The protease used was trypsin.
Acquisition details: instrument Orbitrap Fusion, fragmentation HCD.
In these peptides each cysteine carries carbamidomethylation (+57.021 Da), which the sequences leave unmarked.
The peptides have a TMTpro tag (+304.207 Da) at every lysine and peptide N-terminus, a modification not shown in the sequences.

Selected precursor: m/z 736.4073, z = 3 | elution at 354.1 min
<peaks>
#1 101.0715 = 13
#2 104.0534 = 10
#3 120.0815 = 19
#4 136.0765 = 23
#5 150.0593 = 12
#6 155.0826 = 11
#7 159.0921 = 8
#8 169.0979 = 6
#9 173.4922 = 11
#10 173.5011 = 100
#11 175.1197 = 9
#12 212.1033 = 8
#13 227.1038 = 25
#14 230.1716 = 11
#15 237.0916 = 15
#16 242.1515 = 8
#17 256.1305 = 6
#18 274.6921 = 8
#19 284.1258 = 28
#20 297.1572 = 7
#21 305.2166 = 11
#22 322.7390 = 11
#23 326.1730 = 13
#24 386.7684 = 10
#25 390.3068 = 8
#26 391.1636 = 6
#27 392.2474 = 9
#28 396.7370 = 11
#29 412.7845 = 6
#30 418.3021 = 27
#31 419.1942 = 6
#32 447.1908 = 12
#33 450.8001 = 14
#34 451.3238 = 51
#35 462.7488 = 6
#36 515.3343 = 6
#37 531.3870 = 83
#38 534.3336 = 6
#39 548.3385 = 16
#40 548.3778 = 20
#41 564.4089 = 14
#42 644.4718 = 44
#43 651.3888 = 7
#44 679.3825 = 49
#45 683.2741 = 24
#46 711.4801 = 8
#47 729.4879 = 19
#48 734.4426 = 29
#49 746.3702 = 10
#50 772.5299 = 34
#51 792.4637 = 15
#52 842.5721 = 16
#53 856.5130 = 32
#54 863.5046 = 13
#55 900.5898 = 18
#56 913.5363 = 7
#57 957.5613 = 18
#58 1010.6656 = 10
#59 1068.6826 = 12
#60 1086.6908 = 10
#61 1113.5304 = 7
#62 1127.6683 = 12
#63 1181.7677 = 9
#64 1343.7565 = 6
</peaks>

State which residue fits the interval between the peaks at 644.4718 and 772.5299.
The residue matching the gap of 128.0581 is glutamine (Q), residue mass 128.0586.

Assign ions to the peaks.
101.0715  imm. Q
104.0534  imm. M
136.0765  imm. Y
150.0593  y_1
237.0916  y_2
284.1258  internal PGE
305.2166  tag ion
326.1730  internal PEV
390.3068  a_1
418.3021  b_1
447.1908  internal PGEY
531.3870  b_2
644.4718  b_3
683.2741  y_6
772.5299  b_4
900.5898  b_5
1068.6826  b_7-H2O
1086.6908  b_7
1181.7677  b_8-H2O

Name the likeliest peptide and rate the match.
LLLQQVSLPEVPGEYSM
Conf.: 0.99

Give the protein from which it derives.
Alpha-2-macroglobulin (A2M, Q7SIH1, Bos taurus), residues 1335 to 1351.

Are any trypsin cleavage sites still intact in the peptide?
The peptide contains none.

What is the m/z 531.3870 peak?
m/z: 531.3870 | Ion: b_2 | Description: the first 2 residues (LL), charge 1+